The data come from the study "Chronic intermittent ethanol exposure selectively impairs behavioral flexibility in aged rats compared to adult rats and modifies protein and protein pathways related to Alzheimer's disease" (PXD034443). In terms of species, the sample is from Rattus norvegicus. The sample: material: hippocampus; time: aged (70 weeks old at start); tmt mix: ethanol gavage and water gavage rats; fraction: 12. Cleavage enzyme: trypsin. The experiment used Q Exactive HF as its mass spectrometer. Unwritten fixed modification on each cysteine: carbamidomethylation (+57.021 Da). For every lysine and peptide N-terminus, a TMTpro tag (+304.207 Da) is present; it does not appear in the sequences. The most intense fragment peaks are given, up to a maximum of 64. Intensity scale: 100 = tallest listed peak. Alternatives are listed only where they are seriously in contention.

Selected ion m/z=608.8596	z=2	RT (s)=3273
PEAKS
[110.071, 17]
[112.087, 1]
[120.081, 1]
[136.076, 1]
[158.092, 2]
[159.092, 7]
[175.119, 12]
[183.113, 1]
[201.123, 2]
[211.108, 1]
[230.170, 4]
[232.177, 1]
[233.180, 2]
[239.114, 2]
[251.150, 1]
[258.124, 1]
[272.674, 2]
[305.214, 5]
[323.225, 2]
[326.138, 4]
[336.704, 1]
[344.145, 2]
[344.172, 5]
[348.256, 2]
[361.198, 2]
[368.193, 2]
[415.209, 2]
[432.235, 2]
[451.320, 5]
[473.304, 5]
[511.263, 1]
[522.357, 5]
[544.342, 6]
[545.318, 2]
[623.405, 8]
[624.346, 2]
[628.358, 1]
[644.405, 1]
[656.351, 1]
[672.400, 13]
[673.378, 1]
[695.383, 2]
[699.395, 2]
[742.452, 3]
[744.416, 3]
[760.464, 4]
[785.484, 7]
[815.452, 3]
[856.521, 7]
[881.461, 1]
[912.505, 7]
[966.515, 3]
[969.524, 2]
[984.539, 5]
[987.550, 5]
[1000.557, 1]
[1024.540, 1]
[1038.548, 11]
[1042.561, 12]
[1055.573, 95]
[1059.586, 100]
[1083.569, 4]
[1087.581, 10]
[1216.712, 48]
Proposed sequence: PAAQLAWR
Conf.: high, 99%
Lower-ranked matches: none close
Bonds covered: 7 of 7
From protein: Cell adhesion molecule 3 (Cadm3, Q1WIM3)
Location: 157-164
Neutral mass: 1215.705 Da
Labelled peaks: 1216.71 [parent]; 672.40 [b4]; 175.12 [y1]; 856.52 [b6]; 785.48 [b5]; 159.09 [Imm-W]; 544.34 [b3]; 473.30 [b2]; 305.21 [intact tag]; 344.17 [y2-NH3]; 815.45 [y7]; 744.42 [y6]; 415.21 [y3-NH3]; 432.24 [y3]; 361.20 [y2]; 158.09 [y1-NH3]; 545.32 [y4]; 112.09 [Imm-R-NH3]; 673.38 [y5]; 644.41 [a4]; 656.35 [y5-NH3]